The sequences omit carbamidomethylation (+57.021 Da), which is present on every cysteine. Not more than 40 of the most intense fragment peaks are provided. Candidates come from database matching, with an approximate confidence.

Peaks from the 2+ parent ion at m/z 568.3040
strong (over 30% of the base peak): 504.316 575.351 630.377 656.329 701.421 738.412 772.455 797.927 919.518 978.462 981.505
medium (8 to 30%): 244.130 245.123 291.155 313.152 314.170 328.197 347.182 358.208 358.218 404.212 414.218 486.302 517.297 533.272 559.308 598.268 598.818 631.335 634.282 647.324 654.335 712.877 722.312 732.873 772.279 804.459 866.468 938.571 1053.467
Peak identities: 772.46 is y7 | 630.38 is y5 | 701.42 is y6 | 919.52 is y8 | 517.30 is y4 | 404.21 is y3
Top hit: TDFAALLQEK
Probability correct: 0.99
Backbone bonds with an ion: 6 of 9
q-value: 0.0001
Protein match: Nicotinate-nucleotide--dimethylbenzimidazole phosphoribosyltransferase (cobT, A0A1M5KGD9)
Residues: 226-235
Observed mass: 1134.593 Da

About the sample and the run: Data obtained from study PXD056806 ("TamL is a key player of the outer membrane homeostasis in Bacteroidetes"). The sample material stems from Flavobacterium johnsoniae. Sample conditions: medium: CYE medium. Digested with trypsin. For these measurements the instrument was timsTOF Pro.